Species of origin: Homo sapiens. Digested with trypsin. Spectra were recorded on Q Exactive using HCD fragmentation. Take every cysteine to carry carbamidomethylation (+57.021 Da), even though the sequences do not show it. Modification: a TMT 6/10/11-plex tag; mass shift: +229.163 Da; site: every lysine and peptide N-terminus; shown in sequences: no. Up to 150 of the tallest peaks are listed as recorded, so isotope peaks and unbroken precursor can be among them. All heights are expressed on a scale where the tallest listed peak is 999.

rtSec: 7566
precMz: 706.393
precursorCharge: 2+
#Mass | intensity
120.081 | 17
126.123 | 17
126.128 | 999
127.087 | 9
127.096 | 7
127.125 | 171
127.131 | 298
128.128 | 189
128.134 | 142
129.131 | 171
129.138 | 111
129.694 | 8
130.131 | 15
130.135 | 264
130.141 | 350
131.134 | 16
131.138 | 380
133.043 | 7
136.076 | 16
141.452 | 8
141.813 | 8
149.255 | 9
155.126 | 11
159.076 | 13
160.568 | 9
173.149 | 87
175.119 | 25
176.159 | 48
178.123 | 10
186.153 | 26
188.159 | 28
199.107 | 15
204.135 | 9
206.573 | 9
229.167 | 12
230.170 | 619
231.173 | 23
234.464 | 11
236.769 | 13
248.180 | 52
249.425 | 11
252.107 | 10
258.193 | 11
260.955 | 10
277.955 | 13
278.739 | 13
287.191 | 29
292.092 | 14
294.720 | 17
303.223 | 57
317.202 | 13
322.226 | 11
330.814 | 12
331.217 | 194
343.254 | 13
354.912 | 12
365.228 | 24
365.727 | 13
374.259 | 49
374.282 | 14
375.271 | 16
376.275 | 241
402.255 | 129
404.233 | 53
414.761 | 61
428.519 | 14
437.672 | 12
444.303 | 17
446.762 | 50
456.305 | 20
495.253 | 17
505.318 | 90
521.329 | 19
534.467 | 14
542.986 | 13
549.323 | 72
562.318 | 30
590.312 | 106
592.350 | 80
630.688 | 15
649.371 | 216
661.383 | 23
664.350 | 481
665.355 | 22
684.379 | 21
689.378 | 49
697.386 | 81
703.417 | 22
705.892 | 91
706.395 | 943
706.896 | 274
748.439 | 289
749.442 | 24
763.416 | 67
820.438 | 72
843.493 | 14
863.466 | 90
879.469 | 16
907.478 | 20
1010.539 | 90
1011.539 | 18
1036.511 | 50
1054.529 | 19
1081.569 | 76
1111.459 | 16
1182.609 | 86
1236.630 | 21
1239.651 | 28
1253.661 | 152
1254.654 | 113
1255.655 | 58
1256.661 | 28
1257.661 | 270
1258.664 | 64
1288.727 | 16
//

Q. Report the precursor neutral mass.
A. 1410.771 Da, the result of (m/z minus 1.00728) times 2.

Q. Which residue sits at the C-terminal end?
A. K, that is, lysine.

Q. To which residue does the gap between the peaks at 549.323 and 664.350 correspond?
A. The peaks are 115.027 apart, matching aspartate (D) with residue mass 115.027.

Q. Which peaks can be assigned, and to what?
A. 120.08 -> F immonium, 126.12 -> reporter ion, 126.13 -> reporter ion, 127.13 -> reporter ion, 127.13 -> reporter ion, 128.13 -> reporter ion, 128.13 -> reporter ion, 129.13 -> reporter ion, 129.14 -> reporter ion, 130.13 -> reporter ion, 130.14 -> reporter ion, 130.14 -> reporter ion, 131.13 -> reporter ion, 131.14 -> reporter ion, 230.17 -> cleaved tag, 231.17 -> cleaved tag isotope, 303.22 -> a1, 331.22 -> b1, 374.26 -> a2, 376.28 -> y1, 402.26 -> b2, 505.32 -> y2, 521.33 -> a3, 549.32 -> b3, 592.35 -> y3, 649.37 -> y4, 664.35 -> b4, 665.36 -> b4 isotope, 697.39 -> parent-H2O²⁺, 706.40 -> parent²⁺, 706.90 -> parent²⁺ isotope, 748.44 -> y5, 749.44 -> y5 isotope, 763.42 -> b5, 820.44 -> b6, 863.47 -> y6, 907.48 -> b7, 1010.54 -> y7, 1011.54 -> y7 isotope, 1036.51 -> b8, 1081.57 -> y8

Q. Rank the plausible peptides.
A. TAFDVGSEK 99%

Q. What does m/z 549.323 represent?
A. The signal at m/z 549.323 is annotated b3: the first 3 residues (TAF), charge 1+.

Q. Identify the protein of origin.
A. Collagen alpha-1(XIV) chain (COL14A1, Q05707), residues 186 to 194.

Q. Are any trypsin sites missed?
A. Zero.

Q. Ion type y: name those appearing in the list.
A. y1, y2, y3, y4, y5, y6, y7 and y8.